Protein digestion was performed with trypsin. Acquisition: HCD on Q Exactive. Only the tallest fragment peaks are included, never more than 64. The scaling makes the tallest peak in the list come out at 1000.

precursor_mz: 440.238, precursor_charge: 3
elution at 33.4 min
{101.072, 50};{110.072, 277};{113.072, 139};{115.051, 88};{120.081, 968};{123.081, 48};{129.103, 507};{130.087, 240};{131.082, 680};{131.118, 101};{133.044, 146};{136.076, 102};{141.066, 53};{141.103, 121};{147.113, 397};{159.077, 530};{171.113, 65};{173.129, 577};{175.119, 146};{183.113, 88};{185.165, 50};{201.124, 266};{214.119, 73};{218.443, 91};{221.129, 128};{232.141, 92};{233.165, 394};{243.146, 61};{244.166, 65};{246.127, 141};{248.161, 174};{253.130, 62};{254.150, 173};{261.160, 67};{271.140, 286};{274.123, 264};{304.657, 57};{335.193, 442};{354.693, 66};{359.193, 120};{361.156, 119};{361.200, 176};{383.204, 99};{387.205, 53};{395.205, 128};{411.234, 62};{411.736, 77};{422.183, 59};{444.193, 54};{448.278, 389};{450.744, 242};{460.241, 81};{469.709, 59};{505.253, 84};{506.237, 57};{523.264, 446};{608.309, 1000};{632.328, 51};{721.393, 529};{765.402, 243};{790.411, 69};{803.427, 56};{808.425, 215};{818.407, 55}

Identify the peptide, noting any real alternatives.
FISAPTK(gg)TPDK
Certainty: very strong

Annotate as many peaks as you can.
y(1)	147.113
y(3)	359.193
y(4)	460.241
y(6)	803.427
y(7)++	450.744
b(2)	261.160
y(1)-H2O	129.103
y(1)-NH3	130.087
b(2)-H2O	243.146
a(2)	233.165
imm(F)	120.081

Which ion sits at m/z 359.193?
For m/z 359.193, the assignment is y(3): the last 3 residues (PDK), charge 1+.